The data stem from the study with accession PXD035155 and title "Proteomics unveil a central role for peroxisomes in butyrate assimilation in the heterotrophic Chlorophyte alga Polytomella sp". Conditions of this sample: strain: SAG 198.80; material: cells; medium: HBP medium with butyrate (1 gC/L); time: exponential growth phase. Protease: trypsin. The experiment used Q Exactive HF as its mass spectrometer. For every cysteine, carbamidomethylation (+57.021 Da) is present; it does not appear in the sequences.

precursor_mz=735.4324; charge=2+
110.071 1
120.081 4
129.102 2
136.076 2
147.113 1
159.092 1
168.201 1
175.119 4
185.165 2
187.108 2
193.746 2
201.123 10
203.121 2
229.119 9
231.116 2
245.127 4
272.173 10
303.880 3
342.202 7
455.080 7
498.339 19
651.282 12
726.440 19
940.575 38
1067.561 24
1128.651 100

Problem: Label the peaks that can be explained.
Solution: 1128.651 (y10), 940.575 (y8), 726.440 (y6), 498.339 (y4), 272.173 (y2), 201.123 (a2), 229.119 (b2), 342.202 (b3), 175.119 (y1)

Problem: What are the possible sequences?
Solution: DLISTTILDLIPR [99%]

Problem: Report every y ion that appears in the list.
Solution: y1, y2, y4, y6, y8 and y10.